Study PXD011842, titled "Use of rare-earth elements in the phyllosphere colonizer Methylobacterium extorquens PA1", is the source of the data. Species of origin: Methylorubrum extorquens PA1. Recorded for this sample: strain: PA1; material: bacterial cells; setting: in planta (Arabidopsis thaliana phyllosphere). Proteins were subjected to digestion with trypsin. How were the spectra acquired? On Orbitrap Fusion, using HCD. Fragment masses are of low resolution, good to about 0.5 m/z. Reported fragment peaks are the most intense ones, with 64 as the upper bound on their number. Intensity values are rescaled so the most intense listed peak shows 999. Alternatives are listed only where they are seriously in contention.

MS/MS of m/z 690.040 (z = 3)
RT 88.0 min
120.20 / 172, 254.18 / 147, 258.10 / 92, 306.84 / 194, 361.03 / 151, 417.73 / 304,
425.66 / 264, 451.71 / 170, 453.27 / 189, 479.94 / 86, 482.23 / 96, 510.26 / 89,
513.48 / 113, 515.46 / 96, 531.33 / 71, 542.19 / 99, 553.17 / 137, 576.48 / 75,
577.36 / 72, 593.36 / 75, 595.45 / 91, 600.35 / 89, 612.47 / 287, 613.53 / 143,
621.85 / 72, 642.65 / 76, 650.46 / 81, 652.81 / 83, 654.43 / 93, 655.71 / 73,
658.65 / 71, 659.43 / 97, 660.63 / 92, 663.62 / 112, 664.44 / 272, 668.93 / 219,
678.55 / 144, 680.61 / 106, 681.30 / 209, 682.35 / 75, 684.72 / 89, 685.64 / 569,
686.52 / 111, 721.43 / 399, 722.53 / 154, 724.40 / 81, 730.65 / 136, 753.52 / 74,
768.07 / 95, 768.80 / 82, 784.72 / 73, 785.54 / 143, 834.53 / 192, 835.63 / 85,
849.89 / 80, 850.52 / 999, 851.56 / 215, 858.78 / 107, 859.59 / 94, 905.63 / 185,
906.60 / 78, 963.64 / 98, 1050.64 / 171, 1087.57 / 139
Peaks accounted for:
y5: 593.36
y6 +C(cam): 753.52
y7 +P: 850.52
y8 +L: 963.64
y9 +S: 1050.64
b7: 650.46
b8 +A: 721.43
b9 +I: 834.53
b9++: 417.73
b10 +A: 905.63
b10++: 453.27
b14++: 658.65
y5-NH3: 576.48
b8 13C: 722.53
b9 13C: 835.63
y7 13C: 851.56
b10 13C: 906.60
Best hit: HGGVALDAIALSLPC(cam)AYLAR
Estimated probability: 99%
Modified residues: carbamidomethylation on C15 | Elemental formula: C92H150N26O26S | Explained intensity: 36% | Cleavages seen: 9 of 19 | Precursor neutral mass: 2067.098 Da